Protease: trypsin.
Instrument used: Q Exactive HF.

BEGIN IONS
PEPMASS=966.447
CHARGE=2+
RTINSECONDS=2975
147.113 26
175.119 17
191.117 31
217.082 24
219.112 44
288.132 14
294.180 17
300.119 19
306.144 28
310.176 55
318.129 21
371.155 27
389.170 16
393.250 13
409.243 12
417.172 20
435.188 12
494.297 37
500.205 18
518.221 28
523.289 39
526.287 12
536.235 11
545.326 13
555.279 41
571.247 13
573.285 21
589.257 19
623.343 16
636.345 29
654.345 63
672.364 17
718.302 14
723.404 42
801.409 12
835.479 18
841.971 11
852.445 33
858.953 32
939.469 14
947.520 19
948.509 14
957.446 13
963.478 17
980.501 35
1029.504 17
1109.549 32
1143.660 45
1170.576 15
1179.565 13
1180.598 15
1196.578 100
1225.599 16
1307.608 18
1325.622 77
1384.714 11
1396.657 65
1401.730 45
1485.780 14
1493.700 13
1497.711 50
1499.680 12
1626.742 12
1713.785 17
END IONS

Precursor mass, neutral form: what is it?
Using (m/z − 1.00728) × 2, the mass is 1930.879 Da.

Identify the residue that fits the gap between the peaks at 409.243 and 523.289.
Here the gap is 114.046, a match for asparagine (N) with its residue mass of 114.043.

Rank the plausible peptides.
1. FASETAESEQESLNVYK [secure, 99%]

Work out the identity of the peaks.
y1 = 147.113; a2 = 191.117; internal-SE = 217.082; b2 = 219.112; b3-H2O = 288.132; internal-SET-H2O = 300.119; b3 = 306.144; y2 = 310.176; internal-SET = 318.129; y3 = 409.243; b4-H2O = 417.172; b4 = 435.188; b5-H2O = 518.221; y4 = 523.289; b5 = 536.235; y9^2 = 555.279; b6-H2O = 589.257; b7-H2O = 718.302; y6 = 723.404; y7 = 852.445; precursor-H2O^2 = 957.446; y8-NH3 = 963.478; y8 = 980.501; y9 = 1109.549; y10 = 1196.578; y11-H2O = 1307.608; y11 = 1325.622; y12 = 1396.657; y13 = 1497.711; y14 = 1626.742; y15 = 1713.785

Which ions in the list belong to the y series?
y1, y2, y3, y4, y6, y7, y8, y9, y10, y11, y12, y13, y14 and y15.